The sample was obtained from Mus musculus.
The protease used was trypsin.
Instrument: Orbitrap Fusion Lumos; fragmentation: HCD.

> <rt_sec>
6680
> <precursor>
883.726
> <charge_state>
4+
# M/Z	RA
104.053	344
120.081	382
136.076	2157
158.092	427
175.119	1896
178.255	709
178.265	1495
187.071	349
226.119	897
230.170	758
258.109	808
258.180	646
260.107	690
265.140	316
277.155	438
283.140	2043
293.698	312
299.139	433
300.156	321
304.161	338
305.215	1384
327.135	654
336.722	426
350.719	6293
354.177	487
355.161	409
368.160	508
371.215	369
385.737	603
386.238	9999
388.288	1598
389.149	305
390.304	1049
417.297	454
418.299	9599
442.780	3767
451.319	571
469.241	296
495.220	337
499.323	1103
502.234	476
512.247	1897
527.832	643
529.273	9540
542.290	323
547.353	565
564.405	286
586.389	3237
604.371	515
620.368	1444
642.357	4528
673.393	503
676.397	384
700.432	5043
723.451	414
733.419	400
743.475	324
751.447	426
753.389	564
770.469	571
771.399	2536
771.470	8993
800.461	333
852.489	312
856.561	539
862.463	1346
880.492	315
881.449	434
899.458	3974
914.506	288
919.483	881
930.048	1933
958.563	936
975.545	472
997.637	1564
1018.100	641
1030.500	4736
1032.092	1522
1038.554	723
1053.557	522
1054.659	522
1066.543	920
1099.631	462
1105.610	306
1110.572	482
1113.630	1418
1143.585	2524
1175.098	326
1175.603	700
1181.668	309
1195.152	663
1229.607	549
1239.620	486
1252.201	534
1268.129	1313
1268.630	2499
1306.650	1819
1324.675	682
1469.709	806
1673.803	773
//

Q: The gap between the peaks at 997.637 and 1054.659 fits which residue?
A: Subtraction gives 57.022, which matches the residue mass of glycine (G) (57.021).

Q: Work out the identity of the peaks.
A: 175.119 = y1 +R, 304.161 = y2 +E, 529.273 = y4 +PQ, 265.140 = y4++, 642.357 = y5 +L, 771.399 = y6 +E, 899.458 = y7 +Q, 1030.500 = y8 +M, 1143.585 = y9 +L, 1306.650 = y10 +Y, 1469.709 = y11 +Y, 1673.803 = y13 +GF, 1053.557 = y14++ +K[+304.2071], 1110.572 = y15++ +N, 1175.098 = y16++ +E, 1239.620 = y17++ +E, 1268.129 = y18++ +G, 1324.675 = y19++ +L, 418.299 = b1 +[+304.2071]-L, 586.389 = b3 +PA, 700.432 = b4 +N, 771.470 = b5 +A, 997.637 = b7 +LL, 1054.659 = b8 +G, 930.048 = b12++, 958.563 = b13++ +G, 1032.092 = b14++ +F, 1113.630 = b15++ +Y, 1195.152 = b16++ +Y, 158.092 = y1-NH3, 512.247 = y4-NH3, 753.389 = y6-H2O, 881.449 = y7-H2O, 390.304 = a1, 743.475 = a5, 187.071 = int(GE), 226.119 = int(PQ), 258.109 = int(QE), 260.107 = int(MQ), 277.155 = int(YL), 283.140 = int(PAN), 299.139 = int(YY-CO), 300.156 = int(LGE), 327.135 = int(YY), 354.177 = int(PANA), 355.161 = int(PQE), 368.160 = int(GFY), 389.149 = int(MQE), 502.234 = int(LMQE), 547.353 = int(NK[+304.2071]), 604.371 = int(NK[+304.2071]G), 676.397 = int(ENK[+304.2071]), 733.419 = int(ENK[+304.2071]G), 751.447 = int(NK[+304.2071]GF), 800.461 = int(K[+304.2071]GFY), 104.053 = Imm-M, 120.081 = Imm-F, 136.076 = Imm-Y, 305.215 = intact tag, 1175.603 = y16++ M+1, 1268.630 = y18++ M+1

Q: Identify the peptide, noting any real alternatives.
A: [+304.2071]-LPANALLGEENK[+304.2071]GFYYLMQELPQER [0.99]

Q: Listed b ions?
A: b1, b3, b4, b5, b7, b8, b12, b13, b14, b15 and b16.

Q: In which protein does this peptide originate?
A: Long-chain specific acyl-CoA dehydrogenase, mitochondrial (Acadl, P51174), residues 268 to 292.